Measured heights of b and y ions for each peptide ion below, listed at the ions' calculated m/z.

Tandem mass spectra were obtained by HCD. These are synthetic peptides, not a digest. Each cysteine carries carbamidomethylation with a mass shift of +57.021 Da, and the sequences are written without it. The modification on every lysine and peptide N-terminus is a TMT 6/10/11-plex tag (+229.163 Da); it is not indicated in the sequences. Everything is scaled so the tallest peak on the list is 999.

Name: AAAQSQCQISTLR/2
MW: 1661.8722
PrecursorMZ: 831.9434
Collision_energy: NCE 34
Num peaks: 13
175.1190 999 y1
301.2073 999 b1
372.2444 999 b2
443.2816 999 b3
476.2827 333 y4
571.3401 666 b4
786.4307 666 b6
1074.5200 333 b8
1092.5466 666 y9
1187.6040 333 b9
1220.6052 333 y10
1291.6423 666 y11
1362.6794 999 y12

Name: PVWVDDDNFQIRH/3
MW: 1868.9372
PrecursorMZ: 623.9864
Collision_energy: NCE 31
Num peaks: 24
156.0768 519 y1
312.1779 250 y2
350.6981 100 y5²⁺
407.7196 110 y6²⁺
425.2619 310 y3
426.2914 759 b2
465.2330 70 y7²⁺
522.7465 70 y8²⁺
553.3205 460 y4
580.2599 30 y9²⁺
612.3707 999 b3
700.3889 270 y5
711.4391 270 b4
814.4318 150 y6
826.4661 210 b5
857.9412 150 b12²⁺
929.4588 70 y7
941.4930 140 b6
1044.4857 80 y8
1056.5199 210 b7
1159.5127 180 y9
1170.5629 130 b8
1258.5811 30 y10
1317.6312 20 b9

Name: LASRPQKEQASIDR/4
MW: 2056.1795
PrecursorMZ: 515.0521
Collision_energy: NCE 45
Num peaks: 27
175.1190 999 y1
202.1186 30 y3²⁺
290.1459 60 y2
343.2543 240 b1
403.2299 50 y3
413.9361 10 b7³⁺
414.2914 230 b2
441.7716 20 b6²⁺
456.9503 60 b8³⁺
490.2620 100 y4
499.6365 50 b9³⁺
501.3234 140 b3
523.3156 40 b10³⁺
552.3262 40 b11³⁺
561.2991 150 y5
572.3181 30 y13³⁺
588.3327 90 y8²⁺
628.3632 70 b13³⁺
652.3620 30 y9²⁺
689.3577 110 y6
700.8884 110 y10²⁺
748.9511 20 b9²⁺
818.4003 90 y7
822.4550 10 y12²⁺
827.9857 30 b11²⁺
857.9735 10 y13²⁺
882.5359 40 b6

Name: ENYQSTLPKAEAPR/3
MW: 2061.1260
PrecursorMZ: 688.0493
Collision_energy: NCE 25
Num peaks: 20
175.1190 121 y1
272.1717 121 y2
343.2088 726 y3
359.2128 151 b1
473.2557 121 b2
499.3032 454 y7²⁺
555.8453 121 y8²⁺
636.3190 91 b3
649.8851 91 y10²⁺
713.9144 61 y11²⁺
760.4297 91 b9²⁺
764.3776 121 b4
795.9482 212 b10²⁺
851.4097 61 b5
852.4675 212 y13²⁺
860.4695 999 b11²⁺
895.9881 242 b12²⁺
944.5145 91 b13²⁺
997.5992 363 y7
1065.5414 151 b7

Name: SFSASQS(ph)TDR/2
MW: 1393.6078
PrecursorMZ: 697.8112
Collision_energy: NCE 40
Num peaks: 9
175.1190 999 y1
290.1459 70 y2
317.2022 360 b1
391.1936 130 y3
464.2707 190 b2
551.3027 360 b3
622.3398 430 b4
709.3718 310 b5
837.4304 120 b6

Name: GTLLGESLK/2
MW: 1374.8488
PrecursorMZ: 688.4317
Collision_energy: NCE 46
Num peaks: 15
287.1917 380 b1
376.2757 420 y1
388.2393 999 b2
489.3598 140 y2
501.3234 719 b3
576.3918 190 y3
614.4075 270 b4
671.4290 210 b5
705.4344 40 y4
762.4559 190 y5
800.4716 210 b6
875.5400 70 y6
887.5035 90 b7
988.6240 20 y7
1000.5876 10 b8

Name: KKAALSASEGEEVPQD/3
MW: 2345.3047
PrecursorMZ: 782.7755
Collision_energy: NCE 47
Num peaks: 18
134.0448 302 y1
262.1034 605 y2
359.1561 999 y3
472.8466 158 b2²⁺
508.3652 329 b3²⁺
543.8837 605 b4²⁺
587.4281 368 b1
600.4258 408 b5²⁺
643.9418 776 b6²⁺
679.4603 315 b7²⁺
722.9764 276 b8²⁺
787.4977 237 b9²⁺
816.0084 289 b10²⁺
880.5297 92 b11²⁺
944.6860 66 b2
1015.7231 118 b3
1086.7603 66 b4
1199.8442 39 b5

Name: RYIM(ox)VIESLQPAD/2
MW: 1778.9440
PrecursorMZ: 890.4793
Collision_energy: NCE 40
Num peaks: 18
134.0448 90 y1
205.0819 420 y2
302.1347 999 y3
386.2713 160 b1
511.3069 230 b6²⁺
549.3347 60 b2
575.8282 529 b7²⁺
619.3442 370 b8²⁺
662.4187 80 b3
675.8863 50 b9²⁺
739.9156 20 b10²⁺
809.4541 50 b4
908.5225 50 b5
1021.6066 30 b6
1150.6492 70 b7
1237.6812 100 b8
1350.7653 40 b9
1478.8239 20 b10

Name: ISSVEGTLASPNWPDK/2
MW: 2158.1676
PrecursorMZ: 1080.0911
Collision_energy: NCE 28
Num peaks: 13
343.2543 200 b1
376.2757 999 y1
588.3555 999 y3
616.3867 200 b4
745.4293 400 b5
774.4348 200 y4
903.4985 200 b7
985.5305 799 y6
1016.5825 400 b8
1072.5625 599 y7
1087.6196 599 b9
1143.5996 200 y8
1174.6517 599 b10

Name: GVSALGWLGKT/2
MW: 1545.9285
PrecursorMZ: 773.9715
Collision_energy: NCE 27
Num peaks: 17
287.1917 50 b1
386.2601 200 b2
473.2921 100 b3
534.3448 250 y3
544.3292 200 b4
647.4290 200 y4
657.4133 350 b5
714.4348 999 b6
833.5082 150 y5
890.5297 400 y6
900.5141 200 b7
1003.6138 200 y7
1013.5981 250 b8
1070.6196 50 b9
1074.6509 100 y8
1161.6830 300 y9
1260.7513 50 y10

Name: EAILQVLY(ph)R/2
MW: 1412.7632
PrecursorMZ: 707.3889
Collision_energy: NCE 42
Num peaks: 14
175.1190 999 y1
359.2128 679 b1
418.1486 120 y2
430.2499 889 b2
531.2327 190 y3
543.3340 999 b3
630.3011 140 y4
656.4180 709 b4
784.4766 799 b5
871.4437 340 y6
883.5450 270 b6
984.5278 120 y7
1055.5649 280 y8
1239.6588 180 b8

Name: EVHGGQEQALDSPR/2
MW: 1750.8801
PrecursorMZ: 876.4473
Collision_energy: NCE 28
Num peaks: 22
175.1190 50 y1
272.1717 50 y2
359.2037 999 y3
458.2812 300 b2
474.2307 40 y4
547.7750 30 b8²⁺
587.3148 40 y5
595.3401 220 b3
647.8104 90 y12²⁺
652.3616 40 b4
658.3519 30 y6
697.3491 110 b11²⁺
740.8651 40 b12²⁺
786.4105 100 y7
966.4843 100 b7
1094.5428 50 b8
1100.5331 50 y10
1157.5546 280 y11
1165.5800 30 b9
1278.6639 50 b10
1294.6134 260 y12
1393.6819 659 y13